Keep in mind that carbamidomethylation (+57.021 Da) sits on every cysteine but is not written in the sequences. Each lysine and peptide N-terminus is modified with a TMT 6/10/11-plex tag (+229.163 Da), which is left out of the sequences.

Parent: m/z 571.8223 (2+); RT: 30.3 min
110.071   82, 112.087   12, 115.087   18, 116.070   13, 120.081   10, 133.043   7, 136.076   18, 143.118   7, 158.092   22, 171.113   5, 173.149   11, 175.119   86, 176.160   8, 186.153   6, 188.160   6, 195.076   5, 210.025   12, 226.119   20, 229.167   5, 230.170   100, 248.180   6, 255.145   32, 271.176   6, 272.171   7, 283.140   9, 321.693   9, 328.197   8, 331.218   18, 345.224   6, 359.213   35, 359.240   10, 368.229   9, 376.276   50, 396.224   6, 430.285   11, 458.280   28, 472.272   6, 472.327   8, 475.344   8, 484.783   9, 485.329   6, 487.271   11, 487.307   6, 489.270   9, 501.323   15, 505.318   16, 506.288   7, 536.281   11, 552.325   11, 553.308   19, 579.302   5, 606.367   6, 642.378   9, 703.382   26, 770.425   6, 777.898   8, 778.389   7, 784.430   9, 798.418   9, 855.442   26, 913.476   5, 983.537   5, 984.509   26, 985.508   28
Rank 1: EVDPQGLR (confident, 98%)
PTMs: only the fixed ones
Molecular formula: C46[13C]4H84N13[15N]O16
Monoisotopic mass: 1141.6294 Da
Precursor mass error: +0.5 ppm
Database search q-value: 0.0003
Precursor neutral mass: 1141.630 Da
Order taken from the database: D3-Q5
Assignments: [(230.170, "tag ion"), (175.119, "y1"), (359.213, "b1"), (458.280, "b2"), (855.442, "b6"), (158.092, "y1-NH3"), (553.308, "y5-NH3"), (331.218, "a1"), (112.087, "imm. R-NH3"), (430.285, "a2"), (798.418, "b5"), (283.140, "internal-PQG"), (784.430, "y7"), (328.197, "y3-NH3"), (396.224, "internal-PQGL"), (271.176, "y2-NH3"), (770.425, "a5"), (345.224, "y3")]

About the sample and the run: Species sampled: Mus musculus. The sample: strain: C57BL/6N; sex: male and female mixed in TMT set. The digest was prepared with trypsin. Acquired on Orbitrap Exploris 240 with HCD.